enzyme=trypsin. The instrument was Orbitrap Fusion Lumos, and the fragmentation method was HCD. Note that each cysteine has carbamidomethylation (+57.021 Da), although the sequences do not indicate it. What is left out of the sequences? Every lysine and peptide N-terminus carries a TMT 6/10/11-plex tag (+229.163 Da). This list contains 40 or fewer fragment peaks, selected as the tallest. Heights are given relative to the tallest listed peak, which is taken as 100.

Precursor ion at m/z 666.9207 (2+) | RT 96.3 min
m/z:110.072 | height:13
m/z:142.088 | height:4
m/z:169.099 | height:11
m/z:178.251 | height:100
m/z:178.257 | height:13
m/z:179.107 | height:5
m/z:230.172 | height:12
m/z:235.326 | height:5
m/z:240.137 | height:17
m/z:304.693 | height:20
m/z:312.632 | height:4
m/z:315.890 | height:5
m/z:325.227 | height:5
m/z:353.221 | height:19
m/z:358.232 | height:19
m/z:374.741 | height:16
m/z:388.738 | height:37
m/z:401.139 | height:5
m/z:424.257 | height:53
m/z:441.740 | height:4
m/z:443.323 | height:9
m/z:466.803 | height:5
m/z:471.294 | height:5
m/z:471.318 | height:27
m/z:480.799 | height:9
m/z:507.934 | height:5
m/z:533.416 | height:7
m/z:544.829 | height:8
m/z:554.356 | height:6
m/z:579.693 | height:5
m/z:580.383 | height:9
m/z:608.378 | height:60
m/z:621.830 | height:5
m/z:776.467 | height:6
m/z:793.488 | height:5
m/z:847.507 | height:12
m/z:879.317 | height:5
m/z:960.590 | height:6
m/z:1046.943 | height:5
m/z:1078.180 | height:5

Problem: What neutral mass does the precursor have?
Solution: 1331.827 Da, which is the difference m/z − 1.00728 multiplied by 2.

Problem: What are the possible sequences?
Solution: QIHPAALQIL
Est. probability: 99%

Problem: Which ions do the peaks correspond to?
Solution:
  358.232 b1
  471.318 b2
  608.378 b3
  776.467 b5
  388.738 b5^2
  847.507 b6
  424.257 b6^2
  960.590 b7
  480.799 b7^2
  544.829 b8^2
  443.323 a2
  580.383 a3
  169.099 internal PA
  240.137 internal PAA
  353.221 internal PAAL
  110.072 immonium H
  230.172 intact tag

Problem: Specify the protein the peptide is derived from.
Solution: Sigma54 specific transcriptional regulator, Fis family (Dhaf_1014, B8FYI7), residues 531 to 540.